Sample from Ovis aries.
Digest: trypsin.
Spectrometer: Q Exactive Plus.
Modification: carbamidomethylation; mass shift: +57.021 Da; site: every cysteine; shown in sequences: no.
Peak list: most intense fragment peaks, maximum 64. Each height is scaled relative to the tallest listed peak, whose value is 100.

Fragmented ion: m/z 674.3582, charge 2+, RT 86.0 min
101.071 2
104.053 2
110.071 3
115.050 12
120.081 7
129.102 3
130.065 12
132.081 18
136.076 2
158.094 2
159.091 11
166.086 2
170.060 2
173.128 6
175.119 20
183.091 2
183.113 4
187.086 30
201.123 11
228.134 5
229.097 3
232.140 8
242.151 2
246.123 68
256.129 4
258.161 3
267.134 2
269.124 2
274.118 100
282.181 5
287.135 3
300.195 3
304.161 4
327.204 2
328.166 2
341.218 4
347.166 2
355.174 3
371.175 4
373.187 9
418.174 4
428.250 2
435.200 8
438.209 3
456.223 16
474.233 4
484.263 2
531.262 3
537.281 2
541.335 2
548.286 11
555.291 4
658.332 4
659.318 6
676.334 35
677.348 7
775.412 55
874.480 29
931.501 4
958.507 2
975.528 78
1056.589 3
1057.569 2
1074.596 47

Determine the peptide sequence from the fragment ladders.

The precursor ion (m/z 674.3582, charge 2+) has a neutral mass of 1346.702 Da.

Here is the y series, read from the C-terminus and starting from water plus a proton (19.018):
y1 175.119: +156.101 = R
y2 304.161: +129.042 = E
y3 435.200: +131.039 = M
y4 548.286: +113.086 = L/I
y6 775.412: +227.126 = maybe A + R, or L/I + N, or Q + V; order not shown
y7 874.480: +99.068 = V
y8 975.528: +101.048 = T
y9 1074.596: +99.068 = V
The gap from the last y ion to the whole peptide (MH+) is 273.11, which corresponds to maybe C(+57.02) + L/I, or S + W; order not shown

The b ions, taken from the N-terminus, build up from a proton (1.007):
b2 274.118: +273.111 = maybe C(+57.02) + L/I, or S + W; order not shown
b3 373.187: +99.069 = V
b4 474.233: +101.046 = T

The steps fix (273.111 Da)VTV(227.126 Da)LMER, where a mass stands for residues that they leave open. L stands for leucine or isoleucine, which have the same mass.

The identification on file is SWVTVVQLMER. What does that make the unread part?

- SW: calculated 273.111, observed 273.111
- VQ: calculated 227.127, observed 227.126
The peptide's calculated mass is 1346.702 Da.

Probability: 99%
Assigned peaks: y1 at 175.12, y2 at 304.16, y3 at 435.20, y4 at 548.29, y6 at 775.41, y7 at 874.48, y8 at 975.53, y9 at 1074.60, b2 at 274.12, b3 at 373.19, b4 at 474.23, y1-NH3 at 158.09, y2-NH3 at 287.14, y3-NH3 at 418.17, y4-NH3 at 531.26, y5-H2O at 658.33, y5-NH3 at 659.32, y8-NH3 at 958.51, y9-H2O at 1056.59, y9-NH3 at 1057.57, b3-H2O at 355.17, b4-H2O at 456.22, b5-H2O at 555.29, a2 at 246.12, int(VT-CO) at 173.13, int(VT-H2O) at 183.11, int(VT) at 201.12, int(VQ) at 228.13, int(QL) at 242.15, int(VVQ) at 327.20, int(VQL) at 341.22, int(TVVQ) at 428.25, Q immonium at 101.07, M immonium at 104.05, W immonium at 159.09